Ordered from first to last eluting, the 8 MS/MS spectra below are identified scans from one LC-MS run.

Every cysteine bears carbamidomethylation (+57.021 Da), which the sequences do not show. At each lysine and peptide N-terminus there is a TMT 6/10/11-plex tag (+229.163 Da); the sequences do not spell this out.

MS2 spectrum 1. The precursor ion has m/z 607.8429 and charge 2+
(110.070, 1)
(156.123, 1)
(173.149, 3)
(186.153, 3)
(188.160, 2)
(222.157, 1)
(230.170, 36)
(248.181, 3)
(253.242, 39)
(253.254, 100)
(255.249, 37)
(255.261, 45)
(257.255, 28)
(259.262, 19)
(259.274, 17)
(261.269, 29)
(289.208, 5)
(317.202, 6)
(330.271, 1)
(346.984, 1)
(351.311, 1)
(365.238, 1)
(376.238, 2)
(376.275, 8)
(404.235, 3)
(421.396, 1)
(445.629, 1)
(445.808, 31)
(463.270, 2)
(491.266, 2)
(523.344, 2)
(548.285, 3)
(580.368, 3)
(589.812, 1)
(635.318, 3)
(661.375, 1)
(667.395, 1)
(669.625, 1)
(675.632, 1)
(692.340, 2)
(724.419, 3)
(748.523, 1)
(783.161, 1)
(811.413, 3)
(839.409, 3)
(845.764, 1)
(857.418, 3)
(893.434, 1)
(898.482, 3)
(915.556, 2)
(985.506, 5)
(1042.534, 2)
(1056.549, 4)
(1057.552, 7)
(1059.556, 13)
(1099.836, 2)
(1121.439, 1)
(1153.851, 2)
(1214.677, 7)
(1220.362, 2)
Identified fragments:
376.275 y1 +K
523.344 y2 +F
580.368 y3 +G
667.395 y4 +S
724.419 y5 +G
898.482 y7 +SS
317.202 b1 +S
404.235 b2 +S
491.266 b3 +S
548.285 b4 +G
635.318 b5 +S
692.340 b6 +G
839.409 b7 +F
289.208 a1
376.238 a2
463.270 a3
811.413 a7
1214.677 precursor
230.170 cleaved tag
Plausible peptides:
1) SSSGSGFK (0.90)
Protein's organism: Mytilus galloprovincialis
Residues the ladder does not order: none

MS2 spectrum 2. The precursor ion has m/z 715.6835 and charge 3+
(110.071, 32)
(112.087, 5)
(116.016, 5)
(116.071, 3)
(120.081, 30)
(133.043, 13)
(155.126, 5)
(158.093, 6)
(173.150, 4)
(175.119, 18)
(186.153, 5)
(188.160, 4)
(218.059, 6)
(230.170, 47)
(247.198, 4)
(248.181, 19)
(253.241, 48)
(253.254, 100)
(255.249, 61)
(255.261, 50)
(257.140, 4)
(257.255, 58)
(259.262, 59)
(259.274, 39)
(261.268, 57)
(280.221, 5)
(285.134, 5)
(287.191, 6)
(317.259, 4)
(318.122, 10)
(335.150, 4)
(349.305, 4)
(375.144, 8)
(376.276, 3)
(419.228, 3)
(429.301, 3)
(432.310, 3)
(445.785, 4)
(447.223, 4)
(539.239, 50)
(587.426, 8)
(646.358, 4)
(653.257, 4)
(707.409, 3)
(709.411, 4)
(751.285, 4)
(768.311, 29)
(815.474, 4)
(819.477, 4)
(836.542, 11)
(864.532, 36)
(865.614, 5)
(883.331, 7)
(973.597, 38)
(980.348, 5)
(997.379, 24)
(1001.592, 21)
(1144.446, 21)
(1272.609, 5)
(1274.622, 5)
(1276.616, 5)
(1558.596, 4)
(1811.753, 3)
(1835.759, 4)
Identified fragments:
175.119 y1 +R
335.150 y2 +C
539.239 y4 +FG
768.311 y7 +GGD
883.331 y8 +D
997.379 y9 +N
1144.446 y10 +F
587.426 b1 +K
864.532 b3 +YN
1001.592 b4 +H
158.093 y1-NH3
318.122 y2-NH3
375.144 y3-NH3
751.285 y7-NH3
980.348 y9-NH3
836.542 a3
973.597 a4
110.071 imm. H
112.087 imm. R-NH3
120.081 imm. F
133.043 imm. C(cam)
230.170 cleaved tag
Plausible peptides:
1) KYNHFNDGGDFGCR (0.99)
Protein's organism: Mytilus galloprovincialis
Residues the ladder does not order: Y2-N3, G8-D10, F11-G12

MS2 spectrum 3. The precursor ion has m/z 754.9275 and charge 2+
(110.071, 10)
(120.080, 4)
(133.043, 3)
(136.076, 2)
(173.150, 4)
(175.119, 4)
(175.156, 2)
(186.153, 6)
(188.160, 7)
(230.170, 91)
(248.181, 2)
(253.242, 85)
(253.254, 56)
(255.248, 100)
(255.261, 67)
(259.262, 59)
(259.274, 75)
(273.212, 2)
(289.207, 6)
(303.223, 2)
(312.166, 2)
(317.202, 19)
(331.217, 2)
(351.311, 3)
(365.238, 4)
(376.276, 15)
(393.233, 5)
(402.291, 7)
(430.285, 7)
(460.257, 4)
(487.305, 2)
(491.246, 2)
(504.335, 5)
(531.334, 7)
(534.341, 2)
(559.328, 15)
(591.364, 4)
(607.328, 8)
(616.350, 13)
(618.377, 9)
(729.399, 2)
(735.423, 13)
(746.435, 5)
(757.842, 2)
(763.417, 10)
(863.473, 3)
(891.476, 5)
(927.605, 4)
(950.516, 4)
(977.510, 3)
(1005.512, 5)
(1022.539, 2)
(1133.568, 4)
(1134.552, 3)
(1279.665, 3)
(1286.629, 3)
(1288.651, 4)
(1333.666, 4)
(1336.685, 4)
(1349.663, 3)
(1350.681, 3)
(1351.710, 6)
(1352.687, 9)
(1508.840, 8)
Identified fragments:
376.276 y1 +K
504.335 y2 +Q
618.377 y3 +N
746.435 y4 +Q
950.516 y6 +GF
317.202 b1 +S
430.285 b2 +L
559.328 b3 +E
616.350 b4 +G
763.417 b5 +F
891.476 b6 +Q
1005.512 b7 +N
1133.568 b8 +Q
487.305 y2-NH3
289.207 a1
402.291 a2
531.334 a3
735.423 a5
1508.840 precursor
120.080 imm. F
230.170 cleaved tag
Plausible peptides:
1) SLEGFQNQK (0.99)
Protein's organism: Mytilus galloprovincialis
Residues the ladder does not order: none

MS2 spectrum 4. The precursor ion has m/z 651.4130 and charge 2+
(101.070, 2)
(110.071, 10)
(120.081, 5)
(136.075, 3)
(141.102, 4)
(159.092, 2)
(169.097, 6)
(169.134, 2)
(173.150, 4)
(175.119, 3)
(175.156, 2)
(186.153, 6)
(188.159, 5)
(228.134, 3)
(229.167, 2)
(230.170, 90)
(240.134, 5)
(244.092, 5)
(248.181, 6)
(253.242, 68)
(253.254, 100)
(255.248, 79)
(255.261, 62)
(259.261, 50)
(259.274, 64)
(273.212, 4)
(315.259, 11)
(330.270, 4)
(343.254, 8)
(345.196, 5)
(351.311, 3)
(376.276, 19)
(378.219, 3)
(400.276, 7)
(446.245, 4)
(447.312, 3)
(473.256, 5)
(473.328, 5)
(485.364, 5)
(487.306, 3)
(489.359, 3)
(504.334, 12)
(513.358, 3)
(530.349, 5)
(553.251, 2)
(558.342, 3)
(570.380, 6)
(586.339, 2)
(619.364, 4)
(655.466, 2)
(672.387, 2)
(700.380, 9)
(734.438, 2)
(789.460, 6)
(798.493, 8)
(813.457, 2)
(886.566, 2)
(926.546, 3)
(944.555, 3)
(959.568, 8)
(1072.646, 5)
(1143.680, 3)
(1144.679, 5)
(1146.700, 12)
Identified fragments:
376.276 y1 +K
504.334 y2 +Q
619.364 y3 +D
789.460 y5 +GL
959.568 y7 +GL
343.254 b1 +I
400.276 b2 +G
513.358 b3 +L
570.380 b4 +G
798.493 b6 +LD
926.546 b7 +Q
487.306 y2-NH3
315.259 a1
485.364 a3
101.070 imm. Q
230.170 cleaved tag
Plausible peptides:
1) IGLGLDQK (0.90)
Protein's organism: Mytilus galloprovincialis
Residues the ladder does not order: none

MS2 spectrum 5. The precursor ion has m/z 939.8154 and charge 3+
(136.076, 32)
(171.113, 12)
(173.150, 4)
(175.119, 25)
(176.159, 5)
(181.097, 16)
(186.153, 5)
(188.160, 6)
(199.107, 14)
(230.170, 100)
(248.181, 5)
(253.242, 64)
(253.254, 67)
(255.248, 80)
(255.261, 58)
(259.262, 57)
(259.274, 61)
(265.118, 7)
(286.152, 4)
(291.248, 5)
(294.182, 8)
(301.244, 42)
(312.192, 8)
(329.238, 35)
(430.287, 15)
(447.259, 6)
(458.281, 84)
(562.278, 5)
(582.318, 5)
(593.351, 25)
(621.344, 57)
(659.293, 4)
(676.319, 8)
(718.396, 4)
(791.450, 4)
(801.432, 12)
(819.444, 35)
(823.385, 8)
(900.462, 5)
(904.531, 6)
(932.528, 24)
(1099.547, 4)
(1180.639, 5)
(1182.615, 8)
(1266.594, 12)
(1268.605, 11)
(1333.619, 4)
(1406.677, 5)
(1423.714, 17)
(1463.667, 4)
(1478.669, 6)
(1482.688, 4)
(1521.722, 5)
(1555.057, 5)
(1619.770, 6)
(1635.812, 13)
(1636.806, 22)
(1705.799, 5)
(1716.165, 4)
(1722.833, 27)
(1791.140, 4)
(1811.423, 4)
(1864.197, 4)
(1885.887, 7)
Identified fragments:
175.119 y1 +R
562.278 y4 +CVQ
676.319 y5 +N
823.385 y6 +F
1180.639 y7 +K
1635.812 y11
1722.833 y12 +S
329.238 b1 +V
458.281 b2 +E
621.344 b3 +Y
718.396 b4 +P
819.444 b5 +T
932.528 b6 +L
1182.615 b8 +YS
286.152 y2-NH3
659.293 y5-NH3
582.318 y7-NH3(2+)
1521.722 y10-NH3
801.432 b5-H2O
1619.770 b12-H2O
301.244 a1
430.287 a2
593.351 a3
791.450 a5
904.531 a6
171.113 int(PT-CO)
181.097 int(PT-H2O)
199.107 int(PT)
294.182 int(PTL-H2O)
312.192 int(PTL)
136.076 imm. Y
230.170 cleaved tag
1636.806 y11 iso1
Plausible peptides:
1) VEYPTLYSPDNEKFNCVQR (0.99)
Protein's organism: Mytilus galloprovincialis
Residues the ladder does not order: P9-E12, C16-Q18

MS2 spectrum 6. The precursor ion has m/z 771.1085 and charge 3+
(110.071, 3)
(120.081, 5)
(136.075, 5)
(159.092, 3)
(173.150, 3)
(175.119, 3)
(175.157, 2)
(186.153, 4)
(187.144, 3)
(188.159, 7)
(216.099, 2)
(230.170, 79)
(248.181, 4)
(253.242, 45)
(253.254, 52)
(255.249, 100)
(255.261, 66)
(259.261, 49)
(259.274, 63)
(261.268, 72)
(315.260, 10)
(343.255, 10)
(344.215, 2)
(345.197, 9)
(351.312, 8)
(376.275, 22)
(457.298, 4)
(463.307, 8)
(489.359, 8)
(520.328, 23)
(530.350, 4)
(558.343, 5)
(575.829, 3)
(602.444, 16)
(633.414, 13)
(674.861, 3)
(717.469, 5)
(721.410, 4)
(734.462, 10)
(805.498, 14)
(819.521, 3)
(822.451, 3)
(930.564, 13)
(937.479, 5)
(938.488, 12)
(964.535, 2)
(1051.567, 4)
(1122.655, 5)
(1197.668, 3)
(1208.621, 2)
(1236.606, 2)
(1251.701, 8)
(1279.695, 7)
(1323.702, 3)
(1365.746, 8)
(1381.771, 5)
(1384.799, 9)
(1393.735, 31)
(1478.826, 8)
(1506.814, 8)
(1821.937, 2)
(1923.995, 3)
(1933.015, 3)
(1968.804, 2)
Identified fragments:
376.275 y1 +K
463.307 y2 +S
520.328 y3 +G
633.414 y4 +L
734.462 y5 +T
805.498 y6 +A
345.197 b1 +D
930.564 b4 +IKD
575.829 b6(2+) +GY
1279.695 b7 +E
1393.735 b8 +N
1506.814 b9 +L
1251.701 a7
1365.746 a8
1478.826 a9
136.075 imm. Y
230.170 cleaved tag
Plausible peptides:
1) DIKDGYENLATLGSK (0.99)
Protein's organism: Mytilus galloprovincialis
Residues the ladder does not order: I2-D4, G5-Y6

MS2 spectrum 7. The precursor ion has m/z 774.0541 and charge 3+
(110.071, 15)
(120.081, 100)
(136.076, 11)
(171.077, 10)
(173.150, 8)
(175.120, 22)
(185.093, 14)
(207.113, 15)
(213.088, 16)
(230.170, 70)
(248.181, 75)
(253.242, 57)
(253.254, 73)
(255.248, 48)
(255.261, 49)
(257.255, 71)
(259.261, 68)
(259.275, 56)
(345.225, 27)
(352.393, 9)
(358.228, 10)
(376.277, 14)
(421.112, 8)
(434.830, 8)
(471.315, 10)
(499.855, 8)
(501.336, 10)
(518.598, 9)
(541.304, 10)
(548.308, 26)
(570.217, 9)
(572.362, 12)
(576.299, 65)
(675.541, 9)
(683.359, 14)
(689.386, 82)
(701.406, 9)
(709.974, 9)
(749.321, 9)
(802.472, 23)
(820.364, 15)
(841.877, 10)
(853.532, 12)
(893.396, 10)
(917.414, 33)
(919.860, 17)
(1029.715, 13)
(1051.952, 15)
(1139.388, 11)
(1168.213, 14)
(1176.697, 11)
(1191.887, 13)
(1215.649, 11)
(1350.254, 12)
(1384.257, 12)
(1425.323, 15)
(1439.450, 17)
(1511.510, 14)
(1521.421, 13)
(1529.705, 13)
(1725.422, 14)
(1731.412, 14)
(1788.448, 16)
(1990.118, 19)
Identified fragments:
175.120 y1 +R
345.225 y3 +IG
749.321 y6 +CED
820.364 y7 +A
917.414 y8 +P
576.299 b3 +TNM
689.386 b4 +L
802.472 b5 +L
1215.649 b9
548.308 a3
230.170 cleaved tag
Plausible peptides:
1) TNMLLQLDGSTPACEDIGR (0.99)
Protein's organism: Mytilus galloprovincialis
Residues the ladder does not order: T1-M3, Q6-G9, S10-T11, C14-D16, I17-G18

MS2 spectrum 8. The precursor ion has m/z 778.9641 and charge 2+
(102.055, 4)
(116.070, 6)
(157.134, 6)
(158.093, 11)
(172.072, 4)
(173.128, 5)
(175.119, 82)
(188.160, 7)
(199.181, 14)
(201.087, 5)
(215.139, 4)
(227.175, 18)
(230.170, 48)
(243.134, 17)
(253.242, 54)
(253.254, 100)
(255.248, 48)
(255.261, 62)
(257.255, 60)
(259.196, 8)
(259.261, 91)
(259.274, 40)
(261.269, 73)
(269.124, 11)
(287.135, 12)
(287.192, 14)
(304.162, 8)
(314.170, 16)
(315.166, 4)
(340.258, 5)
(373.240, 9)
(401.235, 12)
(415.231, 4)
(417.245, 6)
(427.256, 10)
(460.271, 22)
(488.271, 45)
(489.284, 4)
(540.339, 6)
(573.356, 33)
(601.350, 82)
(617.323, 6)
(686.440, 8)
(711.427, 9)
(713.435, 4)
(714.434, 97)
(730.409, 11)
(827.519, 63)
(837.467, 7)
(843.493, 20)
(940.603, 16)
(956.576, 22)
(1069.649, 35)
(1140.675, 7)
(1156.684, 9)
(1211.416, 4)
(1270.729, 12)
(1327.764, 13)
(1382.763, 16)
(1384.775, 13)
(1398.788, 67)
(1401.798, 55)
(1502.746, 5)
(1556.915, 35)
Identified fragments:
175.119 y1 +R
730.409 y5
843.493 y6 +L
956.576 y7 +I
601.350 b3 +LEE
714.434 b4 +I
827.519 b5 +L
158.093 y1-NH3
1556.915 precursor
102.055 imm. E
230.170 cleaved tag
Plausible peptides:
1) LEEILHYVRR (0.85)
Protein's organism: Mytilus galloprovincialis
Residues the ladder does not order: L1-E3, H6-R9

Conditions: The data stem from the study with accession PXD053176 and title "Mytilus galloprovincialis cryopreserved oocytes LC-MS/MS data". This sample is of Mytilus galloprovincialis origin. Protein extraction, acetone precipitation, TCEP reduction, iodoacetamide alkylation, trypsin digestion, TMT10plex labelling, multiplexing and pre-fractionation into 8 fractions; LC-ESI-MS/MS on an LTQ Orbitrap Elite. Sample conditions: material: oocytes; multiplexed conditions: seawater control, DMSO 1.5 M, ethylene glycol 1.5 M, each cryoprotectant with flash freezing or monitored slow freezing; fraction: 5. The protease here was trypsin. Instrument used: LTQ Orbitrap Elite.